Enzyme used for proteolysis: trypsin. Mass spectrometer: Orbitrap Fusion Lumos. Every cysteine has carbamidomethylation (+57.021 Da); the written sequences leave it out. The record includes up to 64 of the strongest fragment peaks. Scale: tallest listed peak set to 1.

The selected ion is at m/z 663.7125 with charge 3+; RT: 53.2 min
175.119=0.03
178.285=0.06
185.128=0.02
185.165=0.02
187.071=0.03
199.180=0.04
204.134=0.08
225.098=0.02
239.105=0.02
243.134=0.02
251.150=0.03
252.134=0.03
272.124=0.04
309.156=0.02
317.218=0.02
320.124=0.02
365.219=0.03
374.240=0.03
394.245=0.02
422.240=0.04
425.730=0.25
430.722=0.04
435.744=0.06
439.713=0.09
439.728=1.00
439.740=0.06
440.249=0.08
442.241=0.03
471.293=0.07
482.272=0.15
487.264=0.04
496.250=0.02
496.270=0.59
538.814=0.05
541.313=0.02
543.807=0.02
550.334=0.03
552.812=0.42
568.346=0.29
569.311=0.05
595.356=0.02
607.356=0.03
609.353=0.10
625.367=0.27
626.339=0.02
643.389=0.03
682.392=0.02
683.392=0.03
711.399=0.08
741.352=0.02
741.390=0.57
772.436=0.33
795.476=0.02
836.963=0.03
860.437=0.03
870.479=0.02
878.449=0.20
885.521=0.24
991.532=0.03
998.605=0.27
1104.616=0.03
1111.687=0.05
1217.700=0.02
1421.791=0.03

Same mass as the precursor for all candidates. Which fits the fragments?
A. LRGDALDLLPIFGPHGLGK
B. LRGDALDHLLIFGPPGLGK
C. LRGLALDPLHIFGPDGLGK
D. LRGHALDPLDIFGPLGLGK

The peptide is LRGDALDHLLIFGPPGLGK (B). b and y ions matched: 8 for A, 24 for B, 4 for C and 4 for D.

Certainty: 0.99
Assigned peaks:
ion	m/z
int. AL	185.128
int. DA	187.071
y(2)+	204.134
int. HL	251.150
int. GPP	252.134
int. GPPG	309.156
y(3)+	317.218
int. PPGL	365.219
y(4)+	374.240
int. PPGLG	422.240
b(8)-H2O++	430.722
b(8)++	439.728
b(4)+	442.241
y(5)+	471.293
b(9)-H2O++	487.264
b(5)-NH3+	496.250
b(9)++	496.270
b(10)-H2O++	543.807
b(10)++	552.812
y(6)+	568.346
b(11)++	609.353
y(7)+	625.367
y(13)++	682.392
b(13)++	711.399
b(7)+	741.390
y(8)+	772.436
b(16)++	836.963
b(8)-H2O+	860.437
b(8)+	878.449
y(9)+	885.521
b(9)+	991.532
y(10)+	998.605
b(10)+	1104.616
y(11)+	1111.687
b(11)+	1217.700
b(13)+	1421.791